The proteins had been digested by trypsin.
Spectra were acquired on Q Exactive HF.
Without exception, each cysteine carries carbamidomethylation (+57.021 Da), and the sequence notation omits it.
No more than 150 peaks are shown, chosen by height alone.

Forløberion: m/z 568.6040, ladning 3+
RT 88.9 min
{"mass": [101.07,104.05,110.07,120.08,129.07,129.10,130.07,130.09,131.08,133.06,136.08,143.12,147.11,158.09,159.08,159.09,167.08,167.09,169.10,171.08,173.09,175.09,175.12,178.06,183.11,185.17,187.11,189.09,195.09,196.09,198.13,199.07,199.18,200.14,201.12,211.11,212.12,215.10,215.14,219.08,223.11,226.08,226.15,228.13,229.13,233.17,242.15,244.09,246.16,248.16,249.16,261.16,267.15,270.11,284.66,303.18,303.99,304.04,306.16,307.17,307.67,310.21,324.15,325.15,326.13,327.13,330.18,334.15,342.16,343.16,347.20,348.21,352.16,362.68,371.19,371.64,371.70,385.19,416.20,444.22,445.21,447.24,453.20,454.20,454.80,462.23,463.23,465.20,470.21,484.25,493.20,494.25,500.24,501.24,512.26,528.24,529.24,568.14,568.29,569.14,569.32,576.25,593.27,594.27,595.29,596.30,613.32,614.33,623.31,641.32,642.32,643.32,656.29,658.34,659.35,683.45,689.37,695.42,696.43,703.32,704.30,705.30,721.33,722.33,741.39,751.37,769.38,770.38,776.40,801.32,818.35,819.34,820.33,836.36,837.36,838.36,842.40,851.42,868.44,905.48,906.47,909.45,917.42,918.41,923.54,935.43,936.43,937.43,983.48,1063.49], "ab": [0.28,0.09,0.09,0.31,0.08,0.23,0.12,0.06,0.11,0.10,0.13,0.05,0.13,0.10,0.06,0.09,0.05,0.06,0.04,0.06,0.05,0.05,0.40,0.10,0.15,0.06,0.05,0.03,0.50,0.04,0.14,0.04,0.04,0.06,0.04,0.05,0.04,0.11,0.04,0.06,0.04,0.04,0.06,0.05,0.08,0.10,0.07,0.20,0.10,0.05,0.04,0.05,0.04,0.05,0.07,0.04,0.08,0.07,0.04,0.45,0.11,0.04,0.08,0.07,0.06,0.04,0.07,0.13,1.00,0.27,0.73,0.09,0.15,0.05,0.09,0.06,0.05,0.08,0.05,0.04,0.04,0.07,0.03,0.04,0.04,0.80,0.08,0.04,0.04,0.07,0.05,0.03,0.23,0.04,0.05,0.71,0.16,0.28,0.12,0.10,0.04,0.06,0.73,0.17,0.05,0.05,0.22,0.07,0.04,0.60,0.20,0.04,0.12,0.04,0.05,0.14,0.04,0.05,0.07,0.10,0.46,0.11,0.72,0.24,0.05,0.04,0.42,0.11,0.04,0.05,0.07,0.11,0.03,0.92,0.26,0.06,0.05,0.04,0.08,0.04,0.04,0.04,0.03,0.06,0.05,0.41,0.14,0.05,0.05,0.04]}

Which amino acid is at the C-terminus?
Arginine [R].

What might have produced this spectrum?
* GHFWIQVDQMDTAR | confident, 99%

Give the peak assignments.
Q immonium = 101.07; M immonium = 104.05; H immonium = 110.07; F immonium = 120.08; y1-NH3+ = 158.09; W immonium = 159.09; a2+ = 167.09; internal-TA = 173.09; y1+ = 175.12; internal-VD-CO = 187.11; b2+ = 195.09; b2+ 13C = 196.09; internal-QV-CO = 200.14; internal-VD = 215.10; y4-NH3++ = 223.11; internal-QV = 228.13; y2-NH3+ = 229.13; internal-IQ = 242.15; internal-DQ = 244.09; y2+ = 246.16; internal-FW-CO = 306.16; b3-H2O+ = 324.15; y3-NH3+ = 330.18; internal-FW = 334.15; b3+ = 342.16; internal-QVD = 343.16; y3+ = 347.20; y3+ 13C = 348.21; y6-H2O++ = 352.16; b6++ = 385.19; y4-H2O+ = 444.22; y4-NH3+ = 445.21; internal-FWI = 447.24; y4+ = 462.23; y4+ 13C = 463.23; a4+ = 500.24; b4+ = 528.24; b4+ 13C = 529.24; y5-NH3+ = 576.25; y5+ = 593.27; y5+ 13C = 594.27; a5+ = 613.32; a5+ 13C = 614.33; b5-H2O+ = 623.31; b5+ = 641.32; b5+ 13C = 642.32; y6-H2O+ = 703.32; y6-NH3+ = 704.30; y6-NH3+ 13C = 705.30; y6+ = 721.33; y6+ 13C = 722.33; b6-H2O+ = 751.37; b6+ = 769.38; b6+ 13C = 770.38; y7-H2O+ = 818.35; y7+ = 836.36; y7+ 13C = 837.36; y7+ 13C2 = 838.36; b7-NH3+ = 851.42; b7+ = 868.44; y8-H2O+ = 917.42; y8+ = 935.43; y8+ 13C = 936.43; y8+ 13C2 = 937.43; b8+ = 983.48; y9+ = 1063.49

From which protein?
nitrite reductase (cytochrome; ammonia-forming) (HCBAA847_0635, A0AAI8MI23), residues 114 to 127 (not unique: other genes encoding it, 1).

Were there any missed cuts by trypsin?
No missed cleavages.

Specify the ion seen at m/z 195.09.
The peak at m/z 195.09 is b2+: the first 2 residues (GH), charge 1+.